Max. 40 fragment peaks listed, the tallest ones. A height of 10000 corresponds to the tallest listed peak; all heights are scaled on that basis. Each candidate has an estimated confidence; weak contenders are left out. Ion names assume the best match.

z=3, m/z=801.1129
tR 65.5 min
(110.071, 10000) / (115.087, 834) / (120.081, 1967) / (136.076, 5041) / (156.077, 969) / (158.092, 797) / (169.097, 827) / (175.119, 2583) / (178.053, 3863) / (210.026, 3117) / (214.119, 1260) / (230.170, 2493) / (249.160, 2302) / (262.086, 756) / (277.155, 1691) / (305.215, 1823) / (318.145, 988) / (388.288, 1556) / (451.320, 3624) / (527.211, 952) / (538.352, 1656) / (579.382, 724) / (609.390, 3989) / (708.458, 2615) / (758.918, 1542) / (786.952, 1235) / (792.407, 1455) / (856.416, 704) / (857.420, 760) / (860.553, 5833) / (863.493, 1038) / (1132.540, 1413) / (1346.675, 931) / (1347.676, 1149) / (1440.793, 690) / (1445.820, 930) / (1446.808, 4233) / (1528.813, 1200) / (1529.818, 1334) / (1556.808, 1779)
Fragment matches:
| m/z | ion |
|---|---|
| 451.32 | y1 |
| 538.35 | y2 |
| 609.39 | y3 |
| 708.46 | y4 |
| 863.49 | y13^2 |
| 214.12 | b3 |
| 1132.54 | b11 |
| 1346.68 | b13 |
| 1556.81 | b15 |
| 115.09 | a2 |
| 1528.81 | a15 |
| 110.07 | immonium H |
| 120.08 | immonium F |
| 305.22 | tag ion |
| 1347.68 | b13 M+1 |
| 1529.82 | a15 M+1 |
Candidate peptides: {"AAAVDFTARNDITPLHVASK[TMTpro]": "fairly confident, 90%"}
Mods: a TMTpro tag on K20
Theoretical neutral mass: 2400.3086 Da
Backbone bonds with an ion: 9 of 19
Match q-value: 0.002
Protein match: Ankyrin-3 (Ank3, G5E8K5)
Protein's organism: Mus musculus
Precursor neutral mass: 2400.317 Da

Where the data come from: Species in the dataset: Acyrthosiphon pisum and Mus musculus. The sample: material: tissue membrane protein fraction (pooled TMT mix of six tissues); tmt channels: kidney, heart, brain, liver, brown adipose tissue, white adipose tissue (2 replicates each), tissue mixture; extract: SDC-ACE enriched de-palmitoylated peptides; method: TMTpro labelling, high pH RP fractionation, Orbitrap Exploris 480, HCD; fraction: high pH fraction 04. The sample was digested using trypsin. Peptide fragmentation: HCD.